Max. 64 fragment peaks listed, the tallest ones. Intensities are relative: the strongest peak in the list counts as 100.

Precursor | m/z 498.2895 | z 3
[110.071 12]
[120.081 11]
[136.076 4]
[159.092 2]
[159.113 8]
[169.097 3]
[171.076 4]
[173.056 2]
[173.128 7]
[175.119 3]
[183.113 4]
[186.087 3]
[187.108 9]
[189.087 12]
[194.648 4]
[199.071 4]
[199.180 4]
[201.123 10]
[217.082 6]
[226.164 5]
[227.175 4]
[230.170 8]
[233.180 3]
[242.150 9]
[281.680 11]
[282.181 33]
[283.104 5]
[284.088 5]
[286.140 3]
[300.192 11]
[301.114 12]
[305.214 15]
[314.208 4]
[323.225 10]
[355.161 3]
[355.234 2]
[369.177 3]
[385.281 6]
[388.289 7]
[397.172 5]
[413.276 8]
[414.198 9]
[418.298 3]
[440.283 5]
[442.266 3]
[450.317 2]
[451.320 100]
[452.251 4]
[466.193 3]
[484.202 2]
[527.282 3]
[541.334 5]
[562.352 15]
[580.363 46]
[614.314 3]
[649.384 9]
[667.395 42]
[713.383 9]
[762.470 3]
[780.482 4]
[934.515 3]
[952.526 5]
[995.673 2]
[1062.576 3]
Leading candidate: VSLLQGDLSEK(tmtpro)
P(correct): 99%
Theoretical neutral mass: 1491.8469 Da
Mass error: -0.2 ppm
Matched intensity: 80%
Fragment ions: {"159.113": "a2", "169.097": "b2-H2O", "173.056": "internal GD", "173.128": "internal SL-CO", "183.113": "internal SL-H2O", "186.087": "internal QG", "187.108": "b2", "189.087": "internal SE-CO", "199.071": "internal SE-H2O", "199.180": "internal LL-CO", "201.123": "internal SL", "217.082": "internal SE", "226.164": "y1^2+", "227.175": "internal LL", "242.150": "internal LQ", "281.680": "y2-H2O^2+", "282.181": "b3-H2O", "286.140": "internal GDL", "300.192": "b3", "301.114": "internal QGD", "305.214": "whole tag", "314.208": "internal SLL", "355.234": "internal LLQ", "385.281": "a4", "413.276": "b4", "414.198": "internal LQGD", "442.266": "internal SLLQ", "451.320": "y1", "541.334": "b5", "562.352": "y2-H2O", "580.363": "y2", "649.384": "y3-H2O", "667.395": "y3", "713.383": "b7", "762.470": "y4-H2O", "780.482": "y4", "934.515": "y6-H2O", "952.526": "y6", "1062.576": "y7-H2O"}

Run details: The sample was sourced from Rattus norvegicus. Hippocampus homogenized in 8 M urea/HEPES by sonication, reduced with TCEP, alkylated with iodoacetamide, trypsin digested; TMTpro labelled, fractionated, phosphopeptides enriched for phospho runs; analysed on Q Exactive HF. Sample conditions: material: hippocampus; time: young adult (8 weeks old at start); tmt mix: ethanol gavage and water gavage rats; fraction: 20. Protein cleavage by trypsin. For these measurements the instrument was Q Exactive HF.